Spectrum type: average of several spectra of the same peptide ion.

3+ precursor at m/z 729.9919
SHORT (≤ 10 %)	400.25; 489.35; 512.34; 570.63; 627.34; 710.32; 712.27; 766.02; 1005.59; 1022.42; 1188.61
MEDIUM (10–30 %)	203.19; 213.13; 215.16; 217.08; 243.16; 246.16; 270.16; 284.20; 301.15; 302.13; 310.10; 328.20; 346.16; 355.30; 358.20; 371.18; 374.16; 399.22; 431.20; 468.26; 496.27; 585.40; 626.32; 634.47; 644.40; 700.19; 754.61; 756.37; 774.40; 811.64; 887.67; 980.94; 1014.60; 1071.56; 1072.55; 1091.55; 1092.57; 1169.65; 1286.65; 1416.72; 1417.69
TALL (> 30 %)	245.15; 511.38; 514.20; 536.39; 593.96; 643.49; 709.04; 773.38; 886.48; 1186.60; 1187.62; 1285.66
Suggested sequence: E[-18.0106]TDADEIM[+15.9949]VN[+0.9840]GQIFDHQAR
Certainty: 0.99
Other possibilities: none found
Modified residues: cyclisation to pyroglutamate on E1, oxidation on M8 and deamidation on N10
Formula: C91H138N26O35S
Theoretical neutral mass: 2186.9539 Da
Matched intensity: 63%
Bonds covered: 15 of 18
Organism: Escherichia coli
Residues whose order the peaks leave open: E1-T2, E6-I7, A18-R19
Marked peaks: y10 at 1186.60, y10(2+) at 593.96, y11(2+) at 643.49, y6 at 773.38, y10 isotope at 1187.62, y4 at 511.38, y9(2+) at 536.39, b5 at 514.20, y7 at 886.48, y11 at 1285.66, b3 at 328.20, y9 at 1071.56, y5 at 626.32, b4 at 399.22, y11 isotope at 1286.65, y9(3+) at 358.20, y3 at 374.16, b7 at 756.37, y6 isotope at 774.40, a4 at 371.18, b2 at 213.13, y11-18(2+) at 634.47, y2 at 246.16, y9 isotope at 1072.55, b3-18 at 310.10, b5-18 at 496.27, y8 at 1014.60, y4 isotope at 512.34, y5 isotope at 627.34

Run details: Species of origin: Escherichia coli. Fragmentation used: HCD. Fragment masses are of low resolution, good to about 0.5 m/z.